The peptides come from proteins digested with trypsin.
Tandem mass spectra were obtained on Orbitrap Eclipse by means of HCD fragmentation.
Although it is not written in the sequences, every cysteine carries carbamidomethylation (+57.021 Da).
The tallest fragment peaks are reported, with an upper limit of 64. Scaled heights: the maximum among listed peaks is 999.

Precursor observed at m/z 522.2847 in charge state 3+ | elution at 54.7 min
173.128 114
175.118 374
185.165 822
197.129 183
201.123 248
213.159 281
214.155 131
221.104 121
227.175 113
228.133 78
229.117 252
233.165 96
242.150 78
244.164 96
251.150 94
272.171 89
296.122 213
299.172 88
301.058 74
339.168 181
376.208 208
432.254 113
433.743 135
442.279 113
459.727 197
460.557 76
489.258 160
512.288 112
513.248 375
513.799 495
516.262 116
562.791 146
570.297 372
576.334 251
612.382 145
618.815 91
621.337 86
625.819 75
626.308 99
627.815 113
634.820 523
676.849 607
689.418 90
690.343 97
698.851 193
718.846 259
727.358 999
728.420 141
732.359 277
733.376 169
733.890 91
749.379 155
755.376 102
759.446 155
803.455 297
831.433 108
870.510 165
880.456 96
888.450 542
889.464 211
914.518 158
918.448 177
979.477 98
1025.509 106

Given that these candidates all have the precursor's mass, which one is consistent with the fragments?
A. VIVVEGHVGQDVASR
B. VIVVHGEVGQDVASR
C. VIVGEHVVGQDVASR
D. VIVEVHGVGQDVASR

D. Series b and y, matched ions: 7 for A, 6 for B, 6 for C and 9 for D.

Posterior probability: 99%
Matched peaks: y(1) 175.118, a(2) 185.165, b(2) 213.159, y(4) 432.254, y(14)³⁺ 489.258, y(11)²⁺ 562.791, y(13)²⁺ 676.849, y(7) 732.359, y(8) 831.433, y(9) 888.450, y(10) 1025.509